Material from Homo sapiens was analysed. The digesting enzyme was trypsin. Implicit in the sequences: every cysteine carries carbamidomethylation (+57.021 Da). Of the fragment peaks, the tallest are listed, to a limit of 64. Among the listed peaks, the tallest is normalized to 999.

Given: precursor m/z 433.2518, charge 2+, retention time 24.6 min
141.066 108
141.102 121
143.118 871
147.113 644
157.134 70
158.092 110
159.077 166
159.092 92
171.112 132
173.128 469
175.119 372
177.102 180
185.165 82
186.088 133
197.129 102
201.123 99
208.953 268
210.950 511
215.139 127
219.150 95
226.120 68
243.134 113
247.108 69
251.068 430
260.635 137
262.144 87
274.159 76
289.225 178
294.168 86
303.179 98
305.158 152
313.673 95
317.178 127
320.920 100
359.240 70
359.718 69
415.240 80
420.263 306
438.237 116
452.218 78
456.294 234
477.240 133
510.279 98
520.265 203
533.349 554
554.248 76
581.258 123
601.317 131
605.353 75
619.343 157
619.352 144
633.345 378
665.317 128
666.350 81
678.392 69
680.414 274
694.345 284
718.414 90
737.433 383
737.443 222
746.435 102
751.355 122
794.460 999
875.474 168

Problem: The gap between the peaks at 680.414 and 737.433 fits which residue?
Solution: A gap of 57.019 fits glycine (G), residue mass 57.021.

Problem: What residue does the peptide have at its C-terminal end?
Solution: K = lysine.

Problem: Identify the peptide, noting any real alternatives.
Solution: AGGFLMK[Methyl]K - 85% / AGGFLMKK[Methyl] - 5%

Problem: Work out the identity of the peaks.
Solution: 147.11 y1, 289.23 y2, 420.26 y3, 533.35 y4, 680.41 y5, 737.43 y6, 794.46 y7, 186.09 b3, 158.09 a3

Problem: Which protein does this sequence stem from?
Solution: Phosphoglycerate kinase 1 (PGK1, P00558), residues 185 to 192.

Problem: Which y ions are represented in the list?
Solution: y1, y2, y3, y4, y5, y6 and y7.

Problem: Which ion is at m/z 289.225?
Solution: m/z 289.225 = y2; the last 2 residues (KK), charge 1+.

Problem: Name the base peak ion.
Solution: m/z 794.460 = y7; the last 7 residues (GGFLMKK), charge 1+.